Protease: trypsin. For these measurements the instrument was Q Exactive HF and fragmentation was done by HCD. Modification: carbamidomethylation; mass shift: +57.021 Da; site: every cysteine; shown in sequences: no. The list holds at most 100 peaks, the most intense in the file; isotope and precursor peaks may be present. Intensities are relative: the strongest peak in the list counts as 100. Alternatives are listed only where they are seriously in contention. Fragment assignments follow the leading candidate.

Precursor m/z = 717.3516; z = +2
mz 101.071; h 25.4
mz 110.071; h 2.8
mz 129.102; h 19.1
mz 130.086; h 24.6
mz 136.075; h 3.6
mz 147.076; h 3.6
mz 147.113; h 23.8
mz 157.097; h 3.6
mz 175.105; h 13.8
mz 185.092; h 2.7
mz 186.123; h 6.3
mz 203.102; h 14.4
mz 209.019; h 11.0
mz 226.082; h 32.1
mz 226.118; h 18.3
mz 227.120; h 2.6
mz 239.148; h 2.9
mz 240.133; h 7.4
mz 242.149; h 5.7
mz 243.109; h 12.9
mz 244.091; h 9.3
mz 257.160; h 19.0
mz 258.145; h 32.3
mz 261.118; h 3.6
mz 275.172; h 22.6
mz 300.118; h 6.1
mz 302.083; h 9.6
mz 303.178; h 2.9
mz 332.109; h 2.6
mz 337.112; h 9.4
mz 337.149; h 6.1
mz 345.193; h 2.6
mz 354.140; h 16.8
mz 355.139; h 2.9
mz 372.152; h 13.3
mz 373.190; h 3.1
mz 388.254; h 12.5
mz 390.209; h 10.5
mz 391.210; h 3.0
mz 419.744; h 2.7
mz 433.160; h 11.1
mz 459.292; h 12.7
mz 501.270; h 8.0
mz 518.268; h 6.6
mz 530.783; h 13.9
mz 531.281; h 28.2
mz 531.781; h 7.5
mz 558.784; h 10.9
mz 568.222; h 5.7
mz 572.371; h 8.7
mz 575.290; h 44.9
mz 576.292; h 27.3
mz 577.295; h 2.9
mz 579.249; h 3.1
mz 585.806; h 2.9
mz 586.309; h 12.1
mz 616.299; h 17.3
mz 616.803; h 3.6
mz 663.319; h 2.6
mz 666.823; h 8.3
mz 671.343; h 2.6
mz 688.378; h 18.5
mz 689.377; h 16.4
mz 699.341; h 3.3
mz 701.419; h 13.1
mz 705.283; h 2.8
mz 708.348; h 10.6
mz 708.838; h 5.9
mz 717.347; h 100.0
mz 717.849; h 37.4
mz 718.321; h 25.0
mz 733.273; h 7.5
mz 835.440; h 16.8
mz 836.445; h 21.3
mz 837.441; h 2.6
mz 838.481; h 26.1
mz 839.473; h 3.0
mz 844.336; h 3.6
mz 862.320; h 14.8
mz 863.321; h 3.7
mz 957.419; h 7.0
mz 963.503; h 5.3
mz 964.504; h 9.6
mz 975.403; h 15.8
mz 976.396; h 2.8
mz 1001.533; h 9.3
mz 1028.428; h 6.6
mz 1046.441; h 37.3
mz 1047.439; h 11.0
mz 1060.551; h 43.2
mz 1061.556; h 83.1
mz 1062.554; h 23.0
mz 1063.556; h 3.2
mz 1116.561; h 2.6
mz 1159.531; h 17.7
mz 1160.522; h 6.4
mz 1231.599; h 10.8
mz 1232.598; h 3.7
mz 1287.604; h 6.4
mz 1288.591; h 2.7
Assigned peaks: 717.347 = prec 2+, 717.849 = prec 2+ 13C, 1046.441 = b(9), 258.145 = y(2)-NH3, 838.481 = y(7), 101.071 = imm(Q), 130.086 = y(1)-NH3, 147.113 = y(1), 275.172 = y(2), 129.102 = y(1)-H2O, 257.160 = y(2)-H2O, 1159.531 = b(10), 616.299 = y(10) 2+, 975.403 = b(8), 862.320 = b(7), 203.102 = b(2), 175.105 = a(2), 701.419 = y(6), 459.292 = y(4), 388.254 = y(3), 433.160 = b(4), 1047.439 = b(9) 13C, 558.784 = y(9) 2+, 1231.599 = y(10), 708.348 = prec-H2O 2+, 1001.533 = y(8), 572.371 = y(5), 666.823 = y(11) 2+, 501.270 = y(8) 2+, 733.273 = b(6), 1028.428 = b(9)-H2O, 1287.604 = b(11), 300.118 = b(3)-H2O, 708.838 = prec-NH3 2+, 863.321 = b(7) 13C, 1232.598 = y(10) 13C, 616.803 = y(10) 2+ 13C, 136.075 = imm(Y), 110.071 = imm(H), 705.283 = a(6), 185.092 = b(2)-H2O, 419.744 = y(7) 2+, 332.109 = internal TDD, 1116.561 = y(9)
Peptide matches:
#1 TTDDYHELAIQK (prob. 0.99)
Chemical formula: C62H96N16O23 | Error: +3.6 ppm | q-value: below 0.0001 | Protein: Methionine--tRNA ligase (metG, A0A3Q8C8S7) | Organism: Liquorilactobacillus hordei
Probably mixed in: ENQPQFLGQSQR, 2+, precursor 716.35. Ions: 244.091 = b(2), 303.178 = y(2), 372.152 = b(3), 390.209 = y(3), 518.268 = y(4), 575.290 = y(5), 835.440 = y(7), 963.503 = y(8), 1060.551 = y(9)